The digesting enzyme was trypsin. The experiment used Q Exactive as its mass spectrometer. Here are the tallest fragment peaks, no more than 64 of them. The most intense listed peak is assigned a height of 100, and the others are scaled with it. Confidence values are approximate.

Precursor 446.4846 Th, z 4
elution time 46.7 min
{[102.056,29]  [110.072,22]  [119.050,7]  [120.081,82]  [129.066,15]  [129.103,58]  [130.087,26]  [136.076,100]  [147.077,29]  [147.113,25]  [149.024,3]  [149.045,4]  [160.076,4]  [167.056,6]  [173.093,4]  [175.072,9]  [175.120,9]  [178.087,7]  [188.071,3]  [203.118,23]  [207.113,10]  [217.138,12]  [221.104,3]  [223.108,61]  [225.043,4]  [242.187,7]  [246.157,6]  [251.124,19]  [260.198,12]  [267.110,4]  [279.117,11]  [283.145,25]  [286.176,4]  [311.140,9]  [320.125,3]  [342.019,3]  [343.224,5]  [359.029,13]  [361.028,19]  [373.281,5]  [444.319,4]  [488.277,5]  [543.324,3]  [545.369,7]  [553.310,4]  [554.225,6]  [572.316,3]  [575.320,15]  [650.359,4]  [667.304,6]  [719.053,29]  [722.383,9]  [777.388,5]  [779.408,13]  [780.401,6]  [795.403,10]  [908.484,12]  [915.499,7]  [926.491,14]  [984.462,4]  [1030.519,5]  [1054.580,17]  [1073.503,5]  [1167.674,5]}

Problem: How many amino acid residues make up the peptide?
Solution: Residue count: 15.

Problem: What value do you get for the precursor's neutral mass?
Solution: The calculation (m/z − 1.00728) × 4 returns 1781.909 Da.

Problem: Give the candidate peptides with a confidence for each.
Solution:
1. SSYFMLKDEHTALLK (prob. 99%)

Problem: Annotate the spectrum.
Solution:
Imm-E: 102.056
Imm-H: 110.072
Imm-F: 120.081
y1-18: 129.103
y1-17: 130.087
Imm-Y: 136.076
a2: 147.077
y1: 147.113
int TA: 173.093
b2: 175.072
y2-18: 242.187
int FM-28: 251.124
y2: 260.198
int EH: 267.110
int FM: 279.117
int YF-28: 283.145
int TAL: 286.176
int YF: 311.140
b3-18: 320.125
y3: 373.281
y4: 444.319
y5: 545.369
y8-18: 908.484
y8: 926.491
y9: 1054.580
y10: 1167.674

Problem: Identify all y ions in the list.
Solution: y1, y2, y3, y4, y5, y8, y9 and y10.

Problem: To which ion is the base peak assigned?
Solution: It is Imm-Y at m/z 136.076: the immonium ion of tyrosine.